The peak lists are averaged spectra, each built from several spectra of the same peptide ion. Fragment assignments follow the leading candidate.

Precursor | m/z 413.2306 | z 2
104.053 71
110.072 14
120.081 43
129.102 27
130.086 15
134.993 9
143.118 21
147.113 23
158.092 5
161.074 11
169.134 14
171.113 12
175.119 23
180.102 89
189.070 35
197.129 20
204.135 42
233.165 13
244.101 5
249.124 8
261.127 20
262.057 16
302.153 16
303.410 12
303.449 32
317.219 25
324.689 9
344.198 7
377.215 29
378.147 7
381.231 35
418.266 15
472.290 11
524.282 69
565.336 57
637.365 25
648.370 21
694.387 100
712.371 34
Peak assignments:
y1	147.113
y2	204.135
y3	317.219
y4	418.266
y5	565.336
y6	712.371
b2	261.127
y1-H2O	129.102
y1-NH3	130.086
y6-CH4SO	648.370
b2-CH4SO	197.129
b3-CH4SO	344.198
parent-CH4SO²⁺	381.231
IG-CO internal	143.118
IG internal	171.113
FT internal	249.124
M immonium	104.053
F immonium	120.081
Best hit: LM[+15.9949]FTIGK
Certainty: 99%
PTMs: oxidation on M2; Chemical formula: C38H64N8O10S; Bond coverage: 6 of 6; Protein: Glycogen phosphorylase (glgP, P0AC86)

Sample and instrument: Origin (species): Escherichia coli. Fragmentation by HCD.